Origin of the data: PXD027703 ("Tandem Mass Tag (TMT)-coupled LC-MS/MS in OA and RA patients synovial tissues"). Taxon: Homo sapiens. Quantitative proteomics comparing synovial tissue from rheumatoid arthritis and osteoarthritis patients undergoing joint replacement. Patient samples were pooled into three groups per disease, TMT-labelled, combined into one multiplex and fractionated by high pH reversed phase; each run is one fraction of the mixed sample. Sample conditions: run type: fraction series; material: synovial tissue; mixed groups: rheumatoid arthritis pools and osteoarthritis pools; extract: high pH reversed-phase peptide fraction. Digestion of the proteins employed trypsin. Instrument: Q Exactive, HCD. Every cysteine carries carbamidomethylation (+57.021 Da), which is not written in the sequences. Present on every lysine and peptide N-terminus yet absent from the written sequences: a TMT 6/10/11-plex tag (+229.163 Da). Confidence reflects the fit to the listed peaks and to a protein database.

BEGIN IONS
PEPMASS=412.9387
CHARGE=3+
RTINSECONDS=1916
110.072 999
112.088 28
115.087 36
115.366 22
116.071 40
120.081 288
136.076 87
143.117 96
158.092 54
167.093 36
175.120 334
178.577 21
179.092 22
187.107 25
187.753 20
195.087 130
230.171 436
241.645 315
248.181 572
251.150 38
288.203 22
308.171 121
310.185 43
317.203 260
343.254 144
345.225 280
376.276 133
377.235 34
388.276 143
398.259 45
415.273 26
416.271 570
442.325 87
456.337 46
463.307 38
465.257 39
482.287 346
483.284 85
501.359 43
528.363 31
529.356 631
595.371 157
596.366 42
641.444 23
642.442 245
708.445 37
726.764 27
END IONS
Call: SVLLLHGIR (confidence 0.99)
Modified residues: only the fixed ones | Molecular formula: C54[13C]4H102N15[15N]O13 | Intensity explained: 72% | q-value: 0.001 | From protein: Putative protein-lysine deacylase ABHD14B (ABHD14B, Q96IU4) | Cleavage: one end was not made by the enzyme | Stretches of unproven order: none
Peak annotations:
110.072: H immonium
112.088: R-NH3 immonium
158.092: y1-NH3
167.093: internal-HG-CO
175.120: y1
195.087: internal-HG
230.171: tag ion
241.645: y4²⁺
251.150: internal-LH
288.203: y2
308.171: internal-LHG
317.203: b1
345.225: y3
388.276: a2
398.259: b2-H2O
416.271: b2
465.257: y4-NH3
482.287: y4
501.359: a3
529.356: b3
595.371: y5
642.442: b4